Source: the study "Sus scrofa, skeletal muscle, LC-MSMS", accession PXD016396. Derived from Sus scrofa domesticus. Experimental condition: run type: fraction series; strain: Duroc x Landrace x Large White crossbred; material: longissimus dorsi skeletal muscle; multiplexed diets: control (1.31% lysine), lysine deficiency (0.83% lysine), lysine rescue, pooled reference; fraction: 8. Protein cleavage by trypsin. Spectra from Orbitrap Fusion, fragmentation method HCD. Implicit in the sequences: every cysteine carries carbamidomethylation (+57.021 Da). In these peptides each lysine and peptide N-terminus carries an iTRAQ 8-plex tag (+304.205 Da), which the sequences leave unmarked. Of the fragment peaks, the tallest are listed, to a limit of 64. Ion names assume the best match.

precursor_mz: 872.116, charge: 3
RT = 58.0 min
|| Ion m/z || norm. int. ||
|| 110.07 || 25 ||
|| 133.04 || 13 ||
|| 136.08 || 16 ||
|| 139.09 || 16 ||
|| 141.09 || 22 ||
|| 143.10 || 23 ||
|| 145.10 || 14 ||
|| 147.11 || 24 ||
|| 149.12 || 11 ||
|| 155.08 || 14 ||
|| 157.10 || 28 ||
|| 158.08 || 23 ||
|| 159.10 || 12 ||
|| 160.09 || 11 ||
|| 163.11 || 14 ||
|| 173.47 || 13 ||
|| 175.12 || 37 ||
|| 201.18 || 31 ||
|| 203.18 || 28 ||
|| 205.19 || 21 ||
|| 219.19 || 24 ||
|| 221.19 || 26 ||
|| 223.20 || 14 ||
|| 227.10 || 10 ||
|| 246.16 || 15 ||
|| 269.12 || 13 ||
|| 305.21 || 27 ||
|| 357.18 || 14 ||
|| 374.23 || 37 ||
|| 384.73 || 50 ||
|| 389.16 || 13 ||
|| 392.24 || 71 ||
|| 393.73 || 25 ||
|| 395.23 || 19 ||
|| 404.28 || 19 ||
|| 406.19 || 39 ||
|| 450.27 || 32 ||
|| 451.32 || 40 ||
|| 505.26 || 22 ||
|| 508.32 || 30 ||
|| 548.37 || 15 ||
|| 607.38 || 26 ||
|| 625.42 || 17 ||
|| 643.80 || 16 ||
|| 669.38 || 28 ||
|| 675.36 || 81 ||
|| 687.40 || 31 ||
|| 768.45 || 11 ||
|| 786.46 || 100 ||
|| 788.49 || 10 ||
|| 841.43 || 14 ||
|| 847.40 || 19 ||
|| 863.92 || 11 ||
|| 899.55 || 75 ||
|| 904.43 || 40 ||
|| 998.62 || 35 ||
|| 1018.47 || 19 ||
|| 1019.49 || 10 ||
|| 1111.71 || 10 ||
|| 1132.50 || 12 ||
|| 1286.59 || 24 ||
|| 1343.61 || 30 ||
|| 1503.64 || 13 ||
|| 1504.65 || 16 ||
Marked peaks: immonium C(cam) at 133.04, int. GP at 155.08, y1 at 175.12, y2 at 246.16, int. PGN at 269.12, y3-NH3 at 389.16, b1 at 392.24, int. PPTV at 395.23, y3 at 406.19, y4 at 505.26, int. PPTVL at 508.32, int. PPTVLV at 607.38, y13++ at 643.80, b4-H2O at 669.38, y6 at 675.36, b4 at 687.40, b5-H2O at 768.45, b5 at 786.46, y8 at 847.40, b6 at 899.55, y9 at 904.43, b7 at 998.62, y10 at 1018.47, b8 at 1111.71, y11 at 1132.50, y13 at 1286.59, y14 at 1343.61, y15 at 1503.64, y15 isotope at 1504.65
Proposed peptide: SPPTVLVICGPGNNGGDGLVCAR
Match probability: 99%
Theoretical neutral mass: 2613.3310 Da
Matched intensity: 55%
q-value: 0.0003
Residues the ladder does not order: P2-T4, P11-G12, G16-D17, G18-L19